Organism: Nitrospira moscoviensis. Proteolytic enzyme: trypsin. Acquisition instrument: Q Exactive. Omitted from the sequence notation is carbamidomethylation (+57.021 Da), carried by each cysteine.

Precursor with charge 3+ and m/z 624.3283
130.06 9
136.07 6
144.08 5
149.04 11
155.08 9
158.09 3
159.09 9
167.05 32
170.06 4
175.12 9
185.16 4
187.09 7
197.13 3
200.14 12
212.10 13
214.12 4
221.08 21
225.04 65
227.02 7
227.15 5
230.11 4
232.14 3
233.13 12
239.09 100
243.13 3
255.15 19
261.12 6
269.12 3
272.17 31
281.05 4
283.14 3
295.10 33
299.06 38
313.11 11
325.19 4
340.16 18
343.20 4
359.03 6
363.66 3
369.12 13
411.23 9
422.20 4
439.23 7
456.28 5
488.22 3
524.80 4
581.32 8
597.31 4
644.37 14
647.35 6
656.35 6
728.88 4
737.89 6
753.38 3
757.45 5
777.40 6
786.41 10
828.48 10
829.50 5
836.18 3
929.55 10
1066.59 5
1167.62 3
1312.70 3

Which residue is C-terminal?
Arginine, i.e. R.

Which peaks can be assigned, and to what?
272.17 a2+
340.16 int. THT
644.37 y6+
828.48 y8+
929.55 y9+
786.41 y15++
175.12 y1+
159.09 immonium W
737.89 y14++
656.35 y13++
647.35 y13-H2O++
777.40 y15-H2O++
136.07 immonium Y
1066.59 y10+
757.45 y7+
524.80 y10-H2O++
728.88 y14-H2O++
343.20 int. TAIG
232.14 y2+
158.09 y1-NH3+

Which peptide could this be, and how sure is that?
WLPYSGTHTAIGELIGR
Confidence in the match: near certain, 99%

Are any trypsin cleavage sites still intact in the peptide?
Missed sites: 0.

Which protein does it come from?
Putative Adenosylcobinamide amidohydrolase (NITMOv2_1841, A0A0K2GBB9), residues 210 to 226.

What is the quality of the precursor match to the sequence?
Computed m/z 624.3319, giving -5.7 ppm error.